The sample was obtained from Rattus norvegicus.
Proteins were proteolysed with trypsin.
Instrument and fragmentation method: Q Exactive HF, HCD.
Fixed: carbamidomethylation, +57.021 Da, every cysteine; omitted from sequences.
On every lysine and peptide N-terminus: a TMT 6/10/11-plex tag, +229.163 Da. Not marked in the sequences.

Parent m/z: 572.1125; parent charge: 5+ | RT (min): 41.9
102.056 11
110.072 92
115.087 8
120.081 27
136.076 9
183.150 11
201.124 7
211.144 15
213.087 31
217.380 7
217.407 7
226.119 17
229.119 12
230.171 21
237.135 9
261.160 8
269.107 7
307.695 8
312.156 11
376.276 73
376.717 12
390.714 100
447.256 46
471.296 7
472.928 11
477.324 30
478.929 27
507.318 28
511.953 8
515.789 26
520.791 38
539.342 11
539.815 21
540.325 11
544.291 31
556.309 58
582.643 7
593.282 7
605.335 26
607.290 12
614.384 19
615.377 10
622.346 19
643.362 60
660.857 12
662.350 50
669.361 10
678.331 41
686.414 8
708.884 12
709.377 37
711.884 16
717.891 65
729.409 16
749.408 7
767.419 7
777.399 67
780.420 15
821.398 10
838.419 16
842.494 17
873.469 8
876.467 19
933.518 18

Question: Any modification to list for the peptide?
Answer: Modifications to report: none.

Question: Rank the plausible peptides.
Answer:
* GGAEVHIFAPDVPQMHVIDHTK	high

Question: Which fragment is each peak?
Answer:
- y1, 376.276
- y2, 477.324
- y3, 614.384
- y3(2+), 307.695
- y4, 729.409
- y5, 842.494
- y7(2+), 539.815
- y8(2+), 605.335
- y9(2+), 669.361
- y10(2+), 717.891
- y10(3+), 478.929
- y11(2+), 767.419
- y11(3+), 511.953
- y13(2+), 873.469
- y13(3+), 582.643
- b4, 544.291
- b5, 643.362
- b6, 780.420
- b6(2+), 390.714
- b7(2+), 447.256
- b8(2+), 520.791
- b9(2+), 556.309
- b11(2+), 662.350
- b12(2+), 711.884
- y9-17(2+), 660.857
- y10-18(2+), 708.884
- y10-17(2+), 709.377
- int(EV-28), 201.124
- int(PD), 213.087
- int(PQ), 226.119
- int(EV), 229.119
- int(VH), 237.135
- int(IF), 261.160
- int(MH), 269.107
- int(PDV), 312.156
- immonium E, 102.056
- immonium H, 110.072
- immonium F, 120.081
- intact tag, 230.171

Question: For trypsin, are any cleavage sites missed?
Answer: Zero.

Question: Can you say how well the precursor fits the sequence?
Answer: The m/z should be 572.1104 in theory, so the error is +3.6 ppm.

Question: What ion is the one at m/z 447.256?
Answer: What appears at m/z 447.256 is b7(2+), namely the first 7 residues (GGAEVHI), charge 2+.

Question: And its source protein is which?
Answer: ES1 protein homolog, mitochondrial (P56571), residues 71 to 92; the same sequence is also encoded elsewhere (other genes: 1).